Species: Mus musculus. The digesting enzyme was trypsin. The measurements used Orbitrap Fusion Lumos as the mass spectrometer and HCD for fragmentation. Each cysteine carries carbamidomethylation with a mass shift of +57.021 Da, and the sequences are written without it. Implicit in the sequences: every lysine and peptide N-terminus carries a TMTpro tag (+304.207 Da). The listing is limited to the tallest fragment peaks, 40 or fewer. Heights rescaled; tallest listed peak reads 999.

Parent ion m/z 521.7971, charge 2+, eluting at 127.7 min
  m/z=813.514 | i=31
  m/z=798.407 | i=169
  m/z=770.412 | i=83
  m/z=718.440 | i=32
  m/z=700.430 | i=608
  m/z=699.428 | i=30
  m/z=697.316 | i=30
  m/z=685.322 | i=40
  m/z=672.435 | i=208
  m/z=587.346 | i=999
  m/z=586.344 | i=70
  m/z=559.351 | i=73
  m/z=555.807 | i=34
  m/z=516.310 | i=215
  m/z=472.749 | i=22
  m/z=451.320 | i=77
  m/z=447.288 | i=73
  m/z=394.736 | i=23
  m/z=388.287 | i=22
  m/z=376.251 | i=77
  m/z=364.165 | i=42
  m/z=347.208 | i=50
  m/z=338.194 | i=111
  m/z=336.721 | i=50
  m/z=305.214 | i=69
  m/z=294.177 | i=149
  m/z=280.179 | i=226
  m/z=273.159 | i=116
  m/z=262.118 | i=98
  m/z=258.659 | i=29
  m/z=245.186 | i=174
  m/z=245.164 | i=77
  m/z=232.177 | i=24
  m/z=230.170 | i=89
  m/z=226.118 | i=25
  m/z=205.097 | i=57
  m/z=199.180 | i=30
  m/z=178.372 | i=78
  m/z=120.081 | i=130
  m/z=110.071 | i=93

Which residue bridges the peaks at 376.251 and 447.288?
The match is alanine (A): gap 71.037, residue mass 71.037.

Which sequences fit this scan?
{"AAS[Phospho]ALLL": "99%"}

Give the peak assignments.
245.19 → y2
376.25 → b1
447.29 → b2
685.32 → b4
798.41 → b5
516.31 → b3-98
587.35 → b4-98
700.43 → b5-98
813.51 → b6-98
770.41 → a5
305.21 → whole tag

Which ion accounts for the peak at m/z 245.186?
You are looking at y2 at m/z 245.186, which corresponds to the last 2 residues (LL), charge 1+.

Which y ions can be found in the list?
y2.

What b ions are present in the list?
b1, b2, b4 and b5.

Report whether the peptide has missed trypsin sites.
Count: 0.